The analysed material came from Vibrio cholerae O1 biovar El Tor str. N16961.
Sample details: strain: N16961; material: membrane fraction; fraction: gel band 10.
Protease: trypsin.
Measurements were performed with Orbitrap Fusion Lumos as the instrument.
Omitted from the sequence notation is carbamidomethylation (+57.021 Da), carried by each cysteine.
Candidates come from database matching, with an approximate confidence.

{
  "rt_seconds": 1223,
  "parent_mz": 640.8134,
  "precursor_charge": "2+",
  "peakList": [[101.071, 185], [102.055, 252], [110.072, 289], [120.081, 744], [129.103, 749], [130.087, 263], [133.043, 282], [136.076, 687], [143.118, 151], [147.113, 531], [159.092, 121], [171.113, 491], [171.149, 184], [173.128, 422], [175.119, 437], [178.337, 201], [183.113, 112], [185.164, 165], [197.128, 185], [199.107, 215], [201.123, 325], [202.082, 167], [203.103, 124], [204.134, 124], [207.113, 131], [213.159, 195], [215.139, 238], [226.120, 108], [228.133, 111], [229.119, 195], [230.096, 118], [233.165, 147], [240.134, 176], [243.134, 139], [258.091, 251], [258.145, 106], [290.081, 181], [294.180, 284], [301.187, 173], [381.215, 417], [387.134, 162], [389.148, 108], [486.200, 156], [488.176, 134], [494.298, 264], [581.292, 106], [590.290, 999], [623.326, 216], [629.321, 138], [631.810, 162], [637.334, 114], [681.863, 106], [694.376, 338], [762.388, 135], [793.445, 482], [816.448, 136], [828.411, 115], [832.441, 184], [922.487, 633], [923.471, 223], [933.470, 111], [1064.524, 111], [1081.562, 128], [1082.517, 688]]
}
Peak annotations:
- y10^2, 590.29
- y1-18, 129.10
- Imm-F, 120.08
- y9, 1082.52
- y8, 922.49
- y1, 147.11
- a2, 171.11
- y7, 793.45
- int(IS-28), 173.13
- y3, 381.22
- y6, 694.38
- int(IS), 201.12
- y2, 294.18
- Imm-C(cam), 133.04
- y4, 494.30
- y1-17, 130.09
- Imm-E, 102.06
- int(PC), 258.09
- int(EI-28), 215.14
- b2, 199.11
- int(EV), 229.12
- int(CE), 290.08
- precursor-18^2, 631.81
- int(PCE), 387.13
- int(PCEV), 486.20
- int(EI), 243.13
- b4, 488.18
- int(PC-28), 230.10
- int(IS-18), 183.11
- y9-18, 1064.52
- int(CEV), 389.15
- y10-18^2, 581.29
Top candidate: TPCEVAEISFK
Probability: 0.99
Close rivals: none in contention
Calculated monoisotopic mass: 1279.6118 Da | Matched intensity: 65% | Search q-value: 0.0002 | From protein: Cyclic AMP receptor protein (VC_2614, Q9KNW6) | Location: 91-101 | Taxon: Vibrio cholerae